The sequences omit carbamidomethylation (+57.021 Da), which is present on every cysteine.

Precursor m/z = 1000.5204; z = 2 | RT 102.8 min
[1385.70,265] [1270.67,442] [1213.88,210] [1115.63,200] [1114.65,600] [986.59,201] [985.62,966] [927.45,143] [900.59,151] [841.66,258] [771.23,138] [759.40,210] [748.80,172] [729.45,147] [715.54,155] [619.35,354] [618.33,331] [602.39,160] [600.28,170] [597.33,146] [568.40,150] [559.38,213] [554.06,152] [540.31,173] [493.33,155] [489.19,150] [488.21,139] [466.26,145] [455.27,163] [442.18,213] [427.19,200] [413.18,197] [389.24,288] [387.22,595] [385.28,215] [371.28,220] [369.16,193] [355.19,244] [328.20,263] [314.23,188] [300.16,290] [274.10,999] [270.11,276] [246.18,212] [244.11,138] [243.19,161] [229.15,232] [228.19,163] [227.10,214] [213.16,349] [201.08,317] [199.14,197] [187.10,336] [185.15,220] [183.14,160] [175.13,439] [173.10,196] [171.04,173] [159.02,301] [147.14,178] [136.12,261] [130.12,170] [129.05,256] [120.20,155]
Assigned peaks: 175.13 -> y1 | 389.24 -> y3 | 488.21 -> y4 | 559.38 -> y5 | 985.62 -> y9 | 493.33 -> y9^2 | 1114.65 -> y10 | 1270.67 -> y12 | 1385.70 -> y13 | 274.10 -> b2 | 387.22 -> b3 | 371.28 -> y3-H2O | 369.16 -> b3-H2O | 597.33 -> b5-H2O | 246.18 -> a2 | 759.40 -> y7 or a7 | 159.02 -> W immonium | 986.59 -> y9+i | 1115.63 -> y10+i
Candidate: SWLVEDGVEPESIAVLTR
Confidence in the match: firm, 99%
Other possibilities: none found
Modified residues: none | Error: +0.0 ppm | Matched intensity: 42% | Cleavages seen: 10 of 17 | From protein: DNA 3'-5' helicase (MSMEG_1255, A0QRV8) | Residues the ladder does not order: S1-W2, V4-E5, G7-V8, P10-I13, L16-T17

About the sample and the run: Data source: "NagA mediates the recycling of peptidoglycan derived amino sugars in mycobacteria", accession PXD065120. In terms of species, the sample is from Mycolicibacterium smegmatis. Cells grown in 7H9 to OD600 0.8, lysed by lysozyme, bead-beating and sonication; proteins run briefly on SDS-PAGE, in-gel trypsin digestion; nanoLC on Orbitrap Fusion, HCD, label-free. The sample: material: whole cells; medium: Middlebrook 7H9; time: mid-exponential phase (OD600 0.8); genotype: nagA deletion mutant. For digestion, trypsin was used. Tandem mass spectra were obtained on Orbitrap Fusion. Expect fragment mass errors of up to 0.5 m/z.